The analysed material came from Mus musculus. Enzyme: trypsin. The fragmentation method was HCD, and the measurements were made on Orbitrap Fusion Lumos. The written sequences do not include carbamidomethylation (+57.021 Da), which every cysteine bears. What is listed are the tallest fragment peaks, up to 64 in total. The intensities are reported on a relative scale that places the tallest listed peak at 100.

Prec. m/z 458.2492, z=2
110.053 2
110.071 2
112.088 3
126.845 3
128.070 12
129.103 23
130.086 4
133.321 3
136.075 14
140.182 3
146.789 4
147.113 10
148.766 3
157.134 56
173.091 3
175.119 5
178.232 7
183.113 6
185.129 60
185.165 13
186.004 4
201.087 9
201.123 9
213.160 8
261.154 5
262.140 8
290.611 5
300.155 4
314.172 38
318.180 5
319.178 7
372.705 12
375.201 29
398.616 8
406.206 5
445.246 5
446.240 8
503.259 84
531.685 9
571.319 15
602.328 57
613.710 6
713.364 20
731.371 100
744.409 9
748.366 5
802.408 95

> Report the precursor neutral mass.
Result 914.484 Da; calc: (m/z − 1.00728) × 2.

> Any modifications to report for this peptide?
No, nothing to report.

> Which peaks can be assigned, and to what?
* 147.113 = y1 +K
* 261.154 = y2 +N
* 318.180 = y3 +G
* 375.201 = y4 +G
* 446.240 = y5 +A
* 503.259 = y6 +G
* 602.328 = y7 +V
* 731.371 = y8 +E
* 802.408 = y9 +A
* 185.129 = b2 +IA
* 314.172 = b3 +E
* 129.103 = y1-H2O
* 130.086 = y1-NH3
* 713.364 = y8-H2O
* 157.134 = a2
* 201.087 = int(AE)
* 300.155 = int(AEV)

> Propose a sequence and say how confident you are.
#1 IAEVGAGGNK, 99%

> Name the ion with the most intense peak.
The annotation at m/z 731.371 is y8, which stands for the last 8 residues (EVGAGGNK), charge 1+.

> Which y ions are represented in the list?
y1, y2, y3, y4, y5, y6, y7, y8 and y9.

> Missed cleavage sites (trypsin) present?
It has none.